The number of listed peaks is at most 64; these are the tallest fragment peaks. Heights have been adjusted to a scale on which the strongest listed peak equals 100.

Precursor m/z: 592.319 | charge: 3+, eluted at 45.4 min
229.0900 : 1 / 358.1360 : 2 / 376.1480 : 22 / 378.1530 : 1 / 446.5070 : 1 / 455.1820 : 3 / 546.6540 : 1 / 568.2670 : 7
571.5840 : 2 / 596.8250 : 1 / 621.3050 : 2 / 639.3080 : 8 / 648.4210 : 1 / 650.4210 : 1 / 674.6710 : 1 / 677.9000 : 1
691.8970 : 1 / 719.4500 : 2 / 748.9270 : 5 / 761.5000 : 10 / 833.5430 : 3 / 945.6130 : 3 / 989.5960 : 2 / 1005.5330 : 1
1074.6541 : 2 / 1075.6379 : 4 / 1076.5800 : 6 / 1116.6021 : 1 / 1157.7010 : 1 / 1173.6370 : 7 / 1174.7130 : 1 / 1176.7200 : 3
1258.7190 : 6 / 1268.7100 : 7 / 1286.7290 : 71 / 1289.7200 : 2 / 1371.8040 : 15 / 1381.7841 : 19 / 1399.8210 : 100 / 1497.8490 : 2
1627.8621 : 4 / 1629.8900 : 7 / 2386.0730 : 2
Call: SHTELAPLRAPLIPME (0.99)
Modified residues: none
Theoretical neutral mass: 1773.9447 Da
Intensity explained: 84%
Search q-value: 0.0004
Source protein: SPARC (SPARC, P09486)
Organism: Homo sapiens
Measured neutral mass: 1773.935 Da
Order not shown by the fragments: S1-E4, P7-R9
Peak annotations: b13 (1399.8210), b12 (1286.7290), y3 (376.1480), b13-H2O (1381.7841), a13 (1371.8040), b6 (639.3080), b11 (1173.6370), b12-H2O (1268.7100), b5 (568.2670), a12 (1258.7190), b10 (1076.5800), b14 2+ (748.9270), b15 (1627.8621), b4 (455.1820), b6-H2O (621.3050), y3-H2O (358.1360), b9 (1005.5330), b13-NH3 2+ (691.8970), internal-PLRAPL (648.4210)

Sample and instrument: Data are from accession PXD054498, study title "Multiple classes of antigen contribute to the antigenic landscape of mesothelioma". Sample origin: Homo sapiens. The study maps the HLA class I immunopeptidome of mesothelioma to find candidate vaccine antigens such as cancer-testis antigens, endogenous retrovirus peptides and modified peptides. This deposit holds four pleural effusion cell samples, one per patient with epithelioid mesothelioma, each analysed once; there is no control group. The peptides were measured without protease digestion. MS instrument: Bruker Daltonics timsTOF series.